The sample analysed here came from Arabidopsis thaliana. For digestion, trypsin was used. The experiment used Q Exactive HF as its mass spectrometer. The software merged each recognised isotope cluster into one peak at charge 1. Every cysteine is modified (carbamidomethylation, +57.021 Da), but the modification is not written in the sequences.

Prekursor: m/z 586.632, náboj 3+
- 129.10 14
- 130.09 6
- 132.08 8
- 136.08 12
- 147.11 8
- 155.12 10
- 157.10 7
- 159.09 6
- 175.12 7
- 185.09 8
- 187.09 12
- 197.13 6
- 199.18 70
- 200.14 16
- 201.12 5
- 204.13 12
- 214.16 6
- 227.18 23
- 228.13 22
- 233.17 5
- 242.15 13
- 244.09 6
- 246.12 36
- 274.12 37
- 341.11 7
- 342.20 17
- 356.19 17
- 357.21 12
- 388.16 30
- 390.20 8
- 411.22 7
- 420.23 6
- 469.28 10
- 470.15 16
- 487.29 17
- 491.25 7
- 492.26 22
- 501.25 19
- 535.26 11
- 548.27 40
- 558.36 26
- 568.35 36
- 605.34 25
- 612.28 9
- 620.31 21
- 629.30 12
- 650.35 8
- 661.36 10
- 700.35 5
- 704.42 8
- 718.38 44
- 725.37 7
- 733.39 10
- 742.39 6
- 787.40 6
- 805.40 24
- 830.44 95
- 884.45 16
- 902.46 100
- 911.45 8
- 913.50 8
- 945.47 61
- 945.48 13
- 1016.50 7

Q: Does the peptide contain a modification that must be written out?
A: No, none.

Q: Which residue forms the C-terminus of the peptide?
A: K, that is, lysine.

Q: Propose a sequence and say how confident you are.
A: {"SWNIQINPSGLGTGEGK": 0.99}

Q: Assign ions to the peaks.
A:
129.10: y1-18
130.09: y1-17
147.11: y1
157.10: PS-28 internal
159.09: imm(W)
185.09: PS internal
187.09: y4-17(2+)
200.14: NI-28 internal
204.13: y2
214.16: IQ-28 internal
228.13: NI internal
242.15: IQ internal
244.09: GEG internal
246.12: y5(2+)
274.12: b2
356.19: NIQ internal
388.16: b3
390.20: y4
491.25: y5
501.25: b4
548.27: y6
612.28: b5-17
629.30: b5
661.36: y7
718.38: y8
725.37: b6-17
742.39: b6
787.40: y9-18
805.40: y9
884.45: y10-18
902.46: y10
1016.50: y11

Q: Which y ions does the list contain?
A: y1, y2, y4, y5, y6, y7, y8, y9, y10 and y11.

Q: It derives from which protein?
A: MATH domain-containing protein (At3g20370, A0A384KW99), residues 267 to 283.

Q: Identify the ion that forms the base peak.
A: The peak at m/z 902.46 is assigned to y10, which represents the last 10 residues (PSGLGTGEGK), charge 1+.